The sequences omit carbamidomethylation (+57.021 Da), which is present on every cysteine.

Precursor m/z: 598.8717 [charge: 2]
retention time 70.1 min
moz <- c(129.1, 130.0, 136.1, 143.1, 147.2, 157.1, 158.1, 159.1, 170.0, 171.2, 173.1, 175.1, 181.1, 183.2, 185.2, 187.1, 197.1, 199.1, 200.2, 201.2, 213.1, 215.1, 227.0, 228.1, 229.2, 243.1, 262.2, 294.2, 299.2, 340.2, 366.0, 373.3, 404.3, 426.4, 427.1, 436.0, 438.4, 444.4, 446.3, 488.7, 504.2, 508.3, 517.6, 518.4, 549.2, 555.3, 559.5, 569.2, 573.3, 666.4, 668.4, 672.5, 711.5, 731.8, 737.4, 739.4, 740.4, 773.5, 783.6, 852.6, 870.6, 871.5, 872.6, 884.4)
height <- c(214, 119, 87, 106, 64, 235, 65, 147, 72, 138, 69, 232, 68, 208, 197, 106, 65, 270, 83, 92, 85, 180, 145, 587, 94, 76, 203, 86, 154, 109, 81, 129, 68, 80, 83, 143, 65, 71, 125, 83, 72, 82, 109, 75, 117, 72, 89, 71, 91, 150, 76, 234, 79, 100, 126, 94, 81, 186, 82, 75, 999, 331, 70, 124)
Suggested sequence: AGVVPTLITVAR
P(correct): 99%
Formula: C54H97N15O15; Theoretical neutral mass: 1195.7289 Da; Matched intensity: 40%; Backbone bonds with an ion: 8 of 11; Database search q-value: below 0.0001; Protein match: Cobalamin biosynthesis protein CobG (cobG, I7GCC3); Taxon: Mycolicibacterium smegmatis; Observed mass: 1195.729 Da
Marked peaks:
129.1  b2
157.1  y1-H2O
175.1  y1
228.1  b3
299.2  a4
436.0  y8++
446.3  y4
559.5  y5
672.5  y6
773.5  y7
870.6  y8
871.5  y8 isotope

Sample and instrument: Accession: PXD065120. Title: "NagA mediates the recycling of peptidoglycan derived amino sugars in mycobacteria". The sample derives from Mycolicibacterium smegmatis. Sample details: material: whole cells; medium: Middlebrook 7H9; time: mid-exponential phase (OD600 0.8); genotype: wild type. Proteolysis: trypsin. Run on Orbitrap Fusion. Low-resolution MS/MS; allow 0.5 m/z on fragment masses.